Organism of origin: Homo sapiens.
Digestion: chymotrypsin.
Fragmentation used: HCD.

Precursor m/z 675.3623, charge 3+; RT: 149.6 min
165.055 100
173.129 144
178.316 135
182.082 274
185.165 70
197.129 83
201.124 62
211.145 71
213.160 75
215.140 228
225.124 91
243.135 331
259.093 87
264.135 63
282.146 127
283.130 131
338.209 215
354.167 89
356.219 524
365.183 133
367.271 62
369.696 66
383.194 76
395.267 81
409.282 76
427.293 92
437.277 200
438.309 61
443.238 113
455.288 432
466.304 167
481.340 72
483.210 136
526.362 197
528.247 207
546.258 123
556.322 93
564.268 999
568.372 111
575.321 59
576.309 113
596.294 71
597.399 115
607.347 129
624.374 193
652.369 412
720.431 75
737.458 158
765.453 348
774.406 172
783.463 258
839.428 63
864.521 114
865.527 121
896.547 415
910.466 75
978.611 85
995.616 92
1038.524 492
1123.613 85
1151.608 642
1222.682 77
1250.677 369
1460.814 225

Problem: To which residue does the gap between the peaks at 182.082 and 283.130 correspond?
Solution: That is a gap of 101.048, so it matches threonine (T) (residue mass 101.048).

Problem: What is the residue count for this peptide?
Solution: Number of residues: 18.

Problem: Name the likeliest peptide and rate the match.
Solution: {"(-17.03)-QLEEISRAQLVPLPPSTY": "99%"}

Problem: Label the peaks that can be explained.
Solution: 182.082 y1; 283.130 y2; 564.268 y5; 774.406 y7; 225.124 b2; 354.167 b3; 483.210 b4; 596.294 b5; 839.428 b7; 910.466 b8; 1038.524 b9; 1151.608 b10; 576.309 b10(2+); 1250.677 b11; 1460.814 b13; 546.258 y5-H2O; 197.129 a2; 1123.613 a10; 1222.682 a11; 264.135 PPS-H2O internal; 282.146 PPS internal; 383.194 PPST internal; 443.238 SRAQ internal

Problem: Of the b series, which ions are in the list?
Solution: b2, b3, b4, b5, b7, b8, b9, b10, b11 and b13.